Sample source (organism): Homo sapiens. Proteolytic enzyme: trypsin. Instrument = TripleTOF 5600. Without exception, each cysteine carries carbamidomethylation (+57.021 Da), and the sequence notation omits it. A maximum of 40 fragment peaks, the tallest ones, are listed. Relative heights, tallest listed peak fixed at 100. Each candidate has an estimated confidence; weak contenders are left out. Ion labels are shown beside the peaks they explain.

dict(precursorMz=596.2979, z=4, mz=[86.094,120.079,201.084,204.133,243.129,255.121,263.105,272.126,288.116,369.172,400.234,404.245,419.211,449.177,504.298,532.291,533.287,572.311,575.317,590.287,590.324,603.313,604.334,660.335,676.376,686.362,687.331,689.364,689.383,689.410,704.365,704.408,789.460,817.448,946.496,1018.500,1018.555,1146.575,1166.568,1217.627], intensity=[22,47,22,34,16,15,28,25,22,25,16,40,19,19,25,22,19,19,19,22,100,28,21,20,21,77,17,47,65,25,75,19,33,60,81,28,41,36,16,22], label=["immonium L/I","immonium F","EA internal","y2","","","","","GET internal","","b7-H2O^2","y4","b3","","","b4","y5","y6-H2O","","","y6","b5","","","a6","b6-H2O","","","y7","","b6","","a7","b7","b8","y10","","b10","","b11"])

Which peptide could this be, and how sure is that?
RDFIATLEAEAFDDVVGETVGK (prob. 99%)

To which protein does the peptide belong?
Microtubule-associated protein 4 (MAP4, P27816), residues 23 to 44.

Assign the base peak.
At m/z 590.324: y6, corresponding to the last 6 residues (GETVGK), charge 1+.

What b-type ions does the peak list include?
b3, b4, b5, b6, b7, b8, b10 and b11.

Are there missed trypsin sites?
Yes, 1; the enzyme did not cut after R1.